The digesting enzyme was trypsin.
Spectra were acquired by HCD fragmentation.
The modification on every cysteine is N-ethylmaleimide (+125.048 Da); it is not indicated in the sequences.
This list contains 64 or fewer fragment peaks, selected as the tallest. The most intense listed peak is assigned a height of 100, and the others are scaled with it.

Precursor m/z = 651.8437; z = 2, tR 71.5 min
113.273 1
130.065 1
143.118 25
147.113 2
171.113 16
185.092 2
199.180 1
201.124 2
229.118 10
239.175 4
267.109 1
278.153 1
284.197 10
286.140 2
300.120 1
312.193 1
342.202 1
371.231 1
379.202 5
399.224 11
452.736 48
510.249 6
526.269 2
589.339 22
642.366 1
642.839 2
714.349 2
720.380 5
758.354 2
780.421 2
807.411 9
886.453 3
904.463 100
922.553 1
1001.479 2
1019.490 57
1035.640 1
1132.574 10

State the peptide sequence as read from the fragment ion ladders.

The precursor ion at m/z 651.8437 carries charge 2+, so its neutral mass is 1301.673 Da.

y ions: C-terminus first, starting mass water plus a proton (19.018):
y1 147.113: +128.095 = K
y2 278.153: +131.040 = M
y3 379.202: +101.049 = T
y5 589.339: +210.137 = a gap that could be L/I + P
y6 720.380: +131.041 = M
y7 807.411: +87.031 = S
y8 904.463: +97.052 = P
y9 1019.490: +115.027 = D
y10 1132.574: +113.084 = L/I
From the last y ion to the intact peptide (MH+): 170.11 = a gap that could be A + V, or G + L/I

Here is the b series, read from the N-terminus and starting from a proton (1.007):
b2 171.113: +170.106 = a gap that could be A + V, or G + L/I
b3 284.197: +113.084 = L/I
b4 399.224: +115.027 = D
b 714.349: +315.125 = a gap that could be E + W

These steps get as far as [170.106]LDPSM[210.137]TMK, leaving the gaps open. Mass does not tell L from I, so L stands for either.

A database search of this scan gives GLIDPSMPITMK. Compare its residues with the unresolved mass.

170.106 Da is GL, whose residues add up to 170.106.
210.137 Da is PI, whose residues add up to 210.137.
Calculated mass 1301.672 Da; observed 1301.673 Da.

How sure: confident
Annotated peaks: a2 = 143.12; y1 = 147.11; b2 = 171.11; int PS = 185.09; int ID-CO = 201.12; int ID = 229.12; y2 = 278.15; b3 = 284.20; int DPS = 300.12; int PIT = 312.19; int LID = 342.20; a4 = 371.23; y3 = 379.20; b4 = 399.22; y8(2+) = 452.74; y9(2+) = 510.25; int PSMPI = 526.27; y5 = 589.34; prec-H2O(2+) = 642.84; b7 = 714.35; y6 = 720.38; y7 = 807.41; y8-H2O = 886.45; y8 = 904.46; y9-H2O = 1001.48; y9 = 1019.49; y10 = 1132.57